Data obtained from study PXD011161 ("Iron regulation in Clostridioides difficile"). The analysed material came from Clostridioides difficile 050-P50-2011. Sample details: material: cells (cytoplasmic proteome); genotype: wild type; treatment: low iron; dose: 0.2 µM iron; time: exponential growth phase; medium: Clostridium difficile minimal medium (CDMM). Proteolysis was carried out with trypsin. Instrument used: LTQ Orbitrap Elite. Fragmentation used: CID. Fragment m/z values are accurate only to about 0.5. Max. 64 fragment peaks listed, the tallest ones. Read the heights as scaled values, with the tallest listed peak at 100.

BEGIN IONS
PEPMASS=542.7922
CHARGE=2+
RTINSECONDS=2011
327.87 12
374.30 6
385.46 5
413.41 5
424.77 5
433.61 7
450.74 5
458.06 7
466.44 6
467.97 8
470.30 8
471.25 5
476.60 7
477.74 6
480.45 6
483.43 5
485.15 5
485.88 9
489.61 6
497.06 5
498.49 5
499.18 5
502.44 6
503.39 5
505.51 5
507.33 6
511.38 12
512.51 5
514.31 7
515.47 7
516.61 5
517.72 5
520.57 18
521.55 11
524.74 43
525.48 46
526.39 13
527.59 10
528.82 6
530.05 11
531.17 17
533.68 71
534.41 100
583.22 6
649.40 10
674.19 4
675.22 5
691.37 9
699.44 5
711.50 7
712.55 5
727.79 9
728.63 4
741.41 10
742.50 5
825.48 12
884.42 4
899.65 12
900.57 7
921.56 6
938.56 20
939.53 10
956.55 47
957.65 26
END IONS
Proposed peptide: KGSYFQNLK
P(correct): 99%
Modifications: none | Precursor mass error: -1.3 ppm | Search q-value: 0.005 | Order not shown by the fragments: S3-Y4
Interpreted peaks: 374.30 y3, 502.44 y4, 649.40 y5, 899.65 y7, 956.55 y8, 711.50 b6, 825.48 b7, 938.56 b8, 921.56 b8-NH3, 533.68 p-H2O^2, 900.57 y7 iso1, 957.65 y8 iso1